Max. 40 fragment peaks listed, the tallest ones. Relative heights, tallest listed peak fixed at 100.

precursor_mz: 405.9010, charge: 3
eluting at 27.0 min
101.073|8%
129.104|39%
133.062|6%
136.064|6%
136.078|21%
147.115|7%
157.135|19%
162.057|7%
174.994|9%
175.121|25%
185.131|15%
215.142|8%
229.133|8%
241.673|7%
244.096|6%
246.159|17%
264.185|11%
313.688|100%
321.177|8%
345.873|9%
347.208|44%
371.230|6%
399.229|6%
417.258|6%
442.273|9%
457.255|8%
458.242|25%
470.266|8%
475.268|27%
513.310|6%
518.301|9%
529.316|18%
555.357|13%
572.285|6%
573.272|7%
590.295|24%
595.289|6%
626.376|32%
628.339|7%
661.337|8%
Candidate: IKELAADQTAR - 98%
Modifications: none | Calculated monoisotopic mass: 1214.6619 Da | Mass error: +15.8 ppm | Share of listed intensity explained: 45% | Bonds covered: 7 of 10 | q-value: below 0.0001 | Neutral mass: 1214.681 Da
Peak identities: {"y3": 347.208, "y4": 475.268, "y1": 175.121, "y4-NH3": 458.242, "y5": 590.295, "internal-LA-CO": 157.135, "y2": 246.159, "internal-LA": 185.131, "b5": 555.357, "internal-KELA": 442.273, "y2-NH3": 229.133, "y6": 661.337, "imm(Q)": 101.073, "y4-H2O": 457.255, "y5-NH3": 573.272, "b3": 371.230, "internal-DQ": 244.096, "y5-H2O": 572.285}

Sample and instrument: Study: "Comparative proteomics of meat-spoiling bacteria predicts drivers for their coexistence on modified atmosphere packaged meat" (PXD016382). Recorded for this sample: material: bacterial cells; medium: meat simulation medium; time: exponential growth phase. Enzyme: trypsin. Fragment spectra were generated by HCD and measured on Q Exactive HF-X.